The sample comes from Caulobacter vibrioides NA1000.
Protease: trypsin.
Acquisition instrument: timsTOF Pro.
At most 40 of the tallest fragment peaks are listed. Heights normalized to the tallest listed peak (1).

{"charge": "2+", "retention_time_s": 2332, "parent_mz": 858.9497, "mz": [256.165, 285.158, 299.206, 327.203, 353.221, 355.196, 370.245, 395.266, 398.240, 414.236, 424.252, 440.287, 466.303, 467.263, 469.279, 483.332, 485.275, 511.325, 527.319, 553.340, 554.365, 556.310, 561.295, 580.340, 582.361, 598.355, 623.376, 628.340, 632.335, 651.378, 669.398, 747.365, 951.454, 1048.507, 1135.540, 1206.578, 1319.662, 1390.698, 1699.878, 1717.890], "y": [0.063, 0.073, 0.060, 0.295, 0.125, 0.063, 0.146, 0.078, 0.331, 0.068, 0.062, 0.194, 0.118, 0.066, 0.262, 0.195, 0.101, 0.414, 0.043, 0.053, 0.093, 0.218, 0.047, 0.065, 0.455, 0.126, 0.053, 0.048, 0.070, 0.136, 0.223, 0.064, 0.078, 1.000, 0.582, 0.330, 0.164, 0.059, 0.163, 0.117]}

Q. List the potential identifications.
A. AALAALASPGFDAAEVSR, 0.99

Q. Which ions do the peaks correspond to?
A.
256.17  b3
299.21  a4
327.20  b4
370.25  a5
398.24  b5
483.33  a6
511.33  b6
554.37  a7
561.30  y5
582.36  b7
632.34  y6
651.38  b8-H2O
669.40  b8
747.37  y7
951.45  y9
1048.51  y10
1135.54  y11
1206.58  y12
1319.66  y13
1390.70  y14

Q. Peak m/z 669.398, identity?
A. m/z 669.398, ion b8, the first 8 residues (AALAALAS), charge 1+.

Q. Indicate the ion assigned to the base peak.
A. At m/z 1048.507: y10, corresponding to the last 10 residues (PGFDAAEVSR), charge 1+.

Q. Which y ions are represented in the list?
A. y5, y6, y7, y9, y10, y11, y12, y13 and y14.

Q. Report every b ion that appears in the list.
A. b3, b4, b5, b6, b7 and b8.